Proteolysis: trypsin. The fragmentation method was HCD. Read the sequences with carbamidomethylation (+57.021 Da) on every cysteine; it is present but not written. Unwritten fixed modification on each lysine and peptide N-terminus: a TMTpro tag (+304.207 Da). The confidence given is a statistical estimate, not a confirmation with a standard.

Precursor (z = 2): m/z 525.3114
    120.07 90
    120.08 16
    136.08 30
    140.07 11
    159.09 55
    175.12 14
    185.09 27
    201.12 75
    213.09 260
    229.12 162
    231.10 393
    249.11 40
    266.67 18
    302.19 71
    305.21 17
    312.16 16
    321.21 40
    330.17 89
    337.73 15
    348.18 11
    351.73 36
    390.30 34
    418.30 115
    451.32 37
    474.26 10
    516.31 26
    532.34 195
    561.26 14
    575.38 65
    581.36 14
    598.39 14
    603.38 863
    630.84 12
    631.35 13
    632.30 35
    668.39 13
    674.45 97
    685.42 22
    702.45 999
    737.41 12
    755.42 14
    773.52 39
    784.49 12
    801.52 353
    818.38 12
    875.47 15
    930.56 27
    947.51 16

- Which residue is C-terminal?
  Threonine, symbol T.

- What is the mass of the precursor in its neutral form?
  1048.608 Da, the result of (m/z minus 1.00728) times 2.

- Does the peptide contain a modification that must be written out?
  No, nothing to report.

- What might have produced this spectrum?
  INAVVET, probability 99%

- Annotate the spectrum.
  120.07 [y1], 249.11 [y2], 348.18 [y3], 418.30 [b1], 532.34 [b2], 603.38 [b3], 702.45 [b4], 801.52 [b5], 930.56 [b6], 231.10 [y2-H2O], 330.17 [y3-H2O], 685.42 [b4-NH3], 784.49 [b5-NH3], 390.30 [a1], 575.38 [a3], 674.45 [a4], 773.52 [a5], 516.31 [prec-H2O(2+)], 201.12 [int. VE-CO], 229.12 [int. VE], 305.21 [tag ion]

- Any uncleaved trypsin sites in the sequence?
  No missed sites.

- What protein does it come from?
  Spectrin beta chain, non-erythrocytic 1 (Sptbn1, Q62261), residues 1225 to 1231.